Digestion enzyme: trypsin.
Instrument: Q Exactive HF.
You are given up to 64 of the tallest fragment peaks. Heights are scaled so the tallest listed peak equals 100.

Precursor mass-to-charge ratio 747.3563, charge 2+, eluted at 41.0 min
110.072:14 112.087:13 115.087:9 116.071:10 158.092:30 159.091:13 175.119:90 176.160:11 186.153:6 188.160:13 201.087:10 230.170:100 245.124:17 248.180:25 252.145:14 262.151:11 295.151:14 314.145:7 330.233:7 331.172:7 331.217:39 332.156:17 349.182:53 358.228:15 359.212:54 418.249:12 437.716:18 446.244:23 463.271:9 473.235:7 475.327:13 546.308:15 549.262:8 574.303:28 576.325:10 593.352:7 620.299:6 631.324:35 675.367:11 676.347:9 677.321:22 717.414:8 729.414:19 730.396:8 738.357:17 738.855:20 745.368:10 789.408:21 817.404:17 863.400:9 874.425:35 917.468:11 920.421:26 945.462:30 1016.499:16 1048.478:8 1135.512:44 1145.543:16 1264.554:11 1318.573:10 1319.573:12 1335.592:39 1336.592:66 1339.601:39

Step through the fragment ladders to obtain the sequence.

From precursor m/z 747.3563 and charge 2+, the neutral mass comes to 1492.698 Da.

y series from the C-terminal end, starting value H2O + H+ (19.018):
y1 175.119: +156.101 = R
y2 262.151: +87.032 = S
y3 349.182: +87.031 = S
y5 549.262: +200.080 = perhaps A + E, or C + P (order unknown)
y6 620.299: +71.037 = A
y7 677.321: +57.022 = G
y8 863.400: +186.079 = W
y9 920.421: +57.021 = G
y10 1048.478: +128.057 = Q
y11 1135.512: +87.034 = S
Last y -> MH+ (whole peptide): 358.19 = E with the terminal +229.16

b-ion series, N-terminus onward, starting at 1.007 (a proton):
b1 359.212: +358.205 = E with the terminal +229.16
b2 446.244: +87.032 = S
b3 574.303: +128.059 = Q
b4 631.324: +57.021 = G
b5 817.404: +186.080 = W
b6 874.425: +57.021 = G
b7 945.462: +71.037 = A
b8 1016.499: +71.037 = A
b9 1145.543: +129.044 = E
Last b ion to MH+ minus water: 330.15 = a gap, left open

The matching peptide is (tmt)-ESQGWGAAESSR; 1492.711 Da is its calculated mass.

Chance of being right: 0.99
Identified fragments: 112.087 = imm. R-NH3, 158.092 = y1-NH3, 159.091 = imm. W, 175.119 = y1, 201.087 = internal-AE, 230.170 = intact tag, 245.124 = y2-NH3, 262.151 = y2, 331.172 = y3-H2O, 331.217 = a1, 332.156 = y3-NH3, 349.182 = y3, 359.212 = b1, 418.249 = a2, 446.244 = b2, 546.308 = a3, 549.262 = y5, 574.303 = b3, 620.299 = y6, 631.324 = b4, 677.321 = y7, 738.357 = p-H2O++, 738.855 = p-NH3++, 789.408 = a5, 817.404 = b5, 863.400 = y8, 874.425 = b6, 917.468 = a7, 920.421 = y9, 945.462 = b7, 1016.499 = b8, 1048.478 = y10, 1135.512 = y11, 1145.543 = b9